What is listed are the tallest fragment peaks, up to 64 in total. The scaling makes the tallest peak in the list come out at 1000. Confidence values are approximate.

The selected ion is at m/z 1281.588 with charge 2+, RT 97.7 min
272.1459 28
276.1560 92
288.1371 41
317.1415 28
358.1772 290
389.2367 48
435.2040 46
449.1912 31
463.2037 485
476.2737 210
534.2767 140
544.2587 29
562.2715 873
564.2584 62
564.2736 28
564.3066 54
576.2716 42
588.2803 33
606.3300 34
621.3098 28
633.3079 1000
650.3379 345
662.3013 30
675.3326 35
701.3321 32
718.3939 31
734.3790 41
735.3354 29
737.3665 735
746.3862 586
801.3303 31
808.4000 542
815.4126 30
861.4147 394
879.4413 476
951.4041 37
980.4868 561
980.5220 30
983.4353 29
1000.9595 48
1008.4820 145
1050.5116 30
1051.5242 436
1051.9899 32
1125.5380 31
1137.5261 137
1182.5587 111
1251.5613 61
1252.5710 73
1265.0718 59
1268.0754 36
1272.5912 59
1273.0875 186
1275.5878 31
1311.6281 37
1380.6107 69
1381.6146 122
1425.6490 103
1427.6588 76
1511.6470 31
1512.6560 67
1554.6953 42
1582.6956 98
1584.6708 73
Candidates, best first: {"LC[Propionamide]YVALDFEQE[Dehydrated]M[Oxidation]ATAASSSSLEK": "weak, 50%", "LC[Propionamide]YVALD[Dehydrated]FEQEM[Oxidation]ATAASSSSLEK": "very weak, 20%", "LC[Propionamide]YVALDFE[Dehydrated]QEM[Oxidation]ATAASSSSLEK": "very weak, 15%"}
Same sequence; the site is what is uncertain.
Measured neutral mass: 2561.161 Da
Explained peaks for the first candidate: 276.1560 (y2) | 389.2367 (y3) | 476.2737 (y4) | 650.3379 (y6) | 737.3665 (y7) | 808.4000 (y8) | 879.4413 (y9) | 980.4868 (y10) | 1051.5242 (y11) | 288.1371 (b2) | 621.3098 (b5) | 734.3790 (b6) | 1125.5380 (b9) | 1511.6470 (b12) | 1582.6956 (b13) | 633.3079 (y6-NH3) | 861.4147 (y9-H2O) | 1554.6953 (a13) | 1272.5912 (precursor-H2O^2) | 1273.0875 (precursor-NH3^2)

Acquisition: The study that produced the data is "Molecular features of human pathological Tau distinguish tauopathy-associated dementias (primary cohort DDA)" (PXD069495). Source species: Homo sapiens. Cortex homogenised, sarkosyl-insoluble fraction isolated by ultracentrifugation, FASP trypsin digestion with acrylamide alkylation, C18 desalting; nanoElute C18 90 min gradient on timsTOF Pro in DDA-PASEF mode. Sample conditions: material: cerebral cortex; clinical group: Alzheimer disease; extract: sarkosyl-insoluble fraction. Digestion: trypsin. Spectra were acquired on timsTOF Pro.